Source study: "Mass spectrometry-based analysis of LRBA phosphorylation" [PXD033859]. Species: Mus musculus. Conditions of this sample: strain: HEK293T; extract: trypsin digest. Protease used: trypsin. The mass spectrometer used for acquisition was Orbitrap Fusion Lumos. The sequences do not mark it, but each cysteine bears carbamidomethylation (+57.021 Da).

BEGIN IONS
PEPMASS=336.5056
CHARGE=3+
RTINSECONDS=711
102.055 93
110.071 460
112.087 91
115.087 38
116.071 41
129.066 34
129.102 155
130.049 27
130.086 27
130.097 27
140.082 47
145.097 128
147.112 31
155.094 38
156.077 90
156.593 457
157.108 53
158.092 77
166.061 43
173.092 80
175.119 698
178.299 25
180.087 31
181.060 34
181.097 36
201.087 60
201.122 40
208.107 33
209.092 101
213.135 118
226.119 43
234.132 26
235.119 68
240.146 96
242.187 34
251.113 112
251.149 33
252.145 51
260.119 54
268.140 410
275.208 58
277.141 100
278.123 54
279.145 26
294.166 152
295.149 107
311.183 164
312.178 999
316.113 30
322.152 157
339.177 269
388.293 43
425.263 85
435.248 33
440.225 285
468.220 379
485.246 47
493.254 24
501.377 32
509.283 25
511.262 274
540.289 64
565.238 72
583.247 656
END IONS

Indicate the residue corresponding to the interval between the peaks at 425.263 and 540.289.
A gap of 115.026 fits aspartate (D), residue mass 115.027.

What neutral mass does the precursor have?
The m/z less the proton mass (1.00728), all multiplied by 3, is 1006.495 Da.

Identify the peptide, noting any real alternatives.
(pyro)-QRAEDIHR
Posterior probability: 99%

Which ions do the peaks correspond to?
y1 (175.119) | y2 (312.178) | y2^2 (156.593) | y3 (425.263) | y3^2 (213.135) | y4 (540.289) | b2 (268.140) | b3 (339.177) | b4 (468.220) | b5 (583.247) | y1-H2O (157.108) | y1-NH3 (158.092) | y2-H2O (294.166) | y2-NH3 (295.149) | y7-NH3^2 (440.225) | b2-NH3 (251.113) | b3-NH3 (322.152) | b5-H2O (565.238) | a2 (240.146) | a3 (311.183) | AE-CO internal (173.092) | AE internal (201.087) | IH internal (251.149) | AED internal (316.113) | immonium E (102.055) | immonium H (110.071) | immonium R-NH3 (112.087)

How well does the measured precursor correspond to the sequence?
Calc. m/z 336.5054, error +0.5 ppm.

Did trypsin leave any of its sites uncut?
1 skipped, after R2.

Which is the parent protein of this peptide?
Lipopolysaccharide-responsive and beige-like anchor protein (Lrba, Q9ESE1), residues 1910 to 1917.